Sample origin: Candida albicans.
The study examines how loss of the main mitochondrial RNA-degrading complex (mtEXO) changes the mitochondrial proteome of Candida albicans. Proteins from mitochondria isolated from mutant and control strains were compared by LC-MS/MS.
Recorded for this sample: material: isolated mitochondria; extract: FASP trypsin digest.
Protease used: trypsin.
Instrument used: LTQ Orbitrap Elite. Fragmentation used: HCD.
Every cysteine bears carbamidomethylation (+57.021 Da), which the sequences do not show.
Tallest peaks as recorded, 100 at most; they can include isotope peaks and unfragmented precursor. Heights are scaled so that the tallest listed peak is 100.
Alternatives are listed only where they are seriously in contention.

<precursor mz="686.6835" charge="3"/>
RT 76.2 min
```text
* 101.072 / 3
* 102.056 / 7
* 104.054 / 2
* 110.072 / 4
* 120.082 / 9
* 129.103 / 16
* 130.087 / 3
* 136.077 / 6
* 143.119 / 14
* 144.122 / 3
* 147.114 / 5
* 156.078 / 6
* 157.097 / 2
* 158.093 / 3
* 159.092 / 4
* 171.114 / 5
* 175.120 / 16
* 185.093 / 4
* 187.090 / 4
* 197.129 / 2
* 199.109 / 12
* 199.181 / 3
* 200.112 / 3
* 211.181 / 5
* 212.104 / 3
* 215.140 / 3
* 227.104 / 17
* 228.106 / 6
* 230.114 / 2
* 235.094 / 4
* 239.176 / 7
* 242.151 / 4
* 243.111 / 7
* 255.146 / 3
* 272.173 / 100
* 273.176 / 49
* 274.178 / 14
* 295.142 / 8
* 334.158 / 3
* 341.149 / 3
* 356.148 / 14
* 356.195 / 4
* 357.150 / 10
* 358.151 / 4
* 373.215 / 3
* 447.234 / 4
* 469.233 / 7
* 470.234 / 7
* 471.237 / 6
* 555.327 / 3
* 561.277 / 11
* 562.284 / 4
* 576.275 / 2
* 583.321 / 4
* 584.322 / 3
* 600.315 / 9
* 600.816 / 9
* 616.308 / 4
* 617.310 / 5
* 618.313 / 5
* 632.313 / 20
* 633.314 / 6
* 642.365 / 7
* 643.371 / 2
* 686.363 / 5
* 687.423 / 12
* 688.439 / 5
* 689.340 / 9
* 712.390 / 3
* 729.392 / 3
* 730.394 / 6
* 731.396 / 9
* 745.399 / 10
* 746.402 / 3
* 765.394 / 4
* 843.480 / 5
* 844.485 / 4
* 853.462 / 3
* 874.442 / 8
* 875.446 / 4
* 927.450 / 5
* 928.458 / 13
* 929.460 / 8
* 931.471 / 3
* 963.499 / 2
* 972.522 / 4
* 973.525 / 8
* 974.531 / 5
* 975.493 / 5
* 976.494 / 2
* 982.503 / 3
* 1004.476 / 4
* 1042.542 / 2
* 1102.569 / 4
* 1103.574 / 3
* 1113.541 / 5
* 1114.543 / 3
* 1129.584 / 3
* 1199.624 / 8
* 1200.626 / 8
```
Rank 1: KVWLDPNETTEIANANSR (prob. 0.99)
Monoisotopic mass: 2057.0178 Da; Bonds covered: 10 of 17; Order not fixed by the main ion series: K1-D5, P6-N7, A15-S17
Fragment matches: 175.120 [y1 +R] | 447.234 [y4 +ANS] | 561.277 [y5 +N] | 632.313 [y6 +A] | 745.399 [y7 +I] | 874.442 [y8 +E] | 975.493 [y9 +T] | 642.365 [b5] | 853.462 [b7 +PN] | 982.503 [b8 +E] | 158.093 [y1-NH3] | 102.056 [imm(E)] | 159.092 [imm(W)] | 562.284 [y5 isotope] | 633.314 [y6 isotope] | 643.371 [b5 isotope] | 746.402 [y7 isotope] | 875.446 [y8 isotope] | 976.494 [y9 isotope]